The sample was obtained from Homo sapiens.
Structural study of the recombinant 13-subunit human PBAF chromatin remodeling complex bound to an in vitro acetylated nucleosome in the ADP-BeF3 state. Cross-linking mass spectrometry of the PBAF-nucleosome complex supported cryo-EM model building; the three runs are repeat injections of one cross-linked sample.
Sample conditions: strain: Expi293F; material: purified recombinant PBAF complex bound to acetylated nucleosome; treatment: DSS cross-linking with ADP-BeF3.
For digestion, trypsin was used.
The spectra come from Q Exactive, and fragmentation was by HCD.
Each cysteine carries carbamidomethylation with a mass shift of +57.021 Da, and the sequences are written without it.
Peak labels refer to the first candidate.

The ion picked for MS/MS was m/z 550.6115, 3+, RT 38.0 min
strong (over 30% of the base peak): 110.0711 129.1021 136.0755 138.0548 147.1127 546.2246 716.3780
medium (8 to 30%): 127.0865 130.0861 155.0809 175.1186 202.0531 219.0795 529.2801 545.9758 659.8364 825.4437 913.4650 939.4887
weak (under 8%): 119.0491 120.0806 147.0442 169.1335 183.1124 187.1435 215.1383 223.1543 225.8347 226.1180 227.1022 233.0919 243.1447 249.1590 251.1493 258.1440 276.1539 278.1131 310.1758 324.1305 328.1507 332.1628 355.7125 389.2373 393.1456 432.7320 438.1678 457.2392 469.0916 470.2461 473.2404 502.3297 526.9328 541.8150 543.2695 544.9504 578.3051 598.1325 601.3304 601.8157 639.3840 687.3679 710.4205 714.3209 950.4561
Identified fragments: 129.1021 -> y1-H2O | 130.0861 -> y1-NH3 | 136.0755 -> Y immonium | 147.1127 -> y1 | 155.0809 -> b2-CH4SO | 219.0795 -> b2 | 310.1758 -> y2 | 328.1507 -> internal-PET | 332.1628 -> b3 | 457.2392 -> y7^2 | 473.2404 -> y3 | 526.9328 -> y12^3 | 529.2801 -> parent-CH4SO^3 | 578.3051 -> y9^2 | 659.8364 -> y10^2 | 687.3679 -> y5 | 716.3780 -> y11^2 | 913.4650 -> y7
Candidate sequences: {"AM[Oxidation]IYNKPETIYYK": 0.99}
PTMs: oxidation on M2
Calculated mass: 1648.8171 Da
Mass error: -2.7 ppm
Intensity explained: 48%
Bonds covered: 9 of 12
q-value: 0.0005
Species: Homo sapiens
Neutral mass: 1648.813 Da
Peptide ends: one end was not made by the enzyme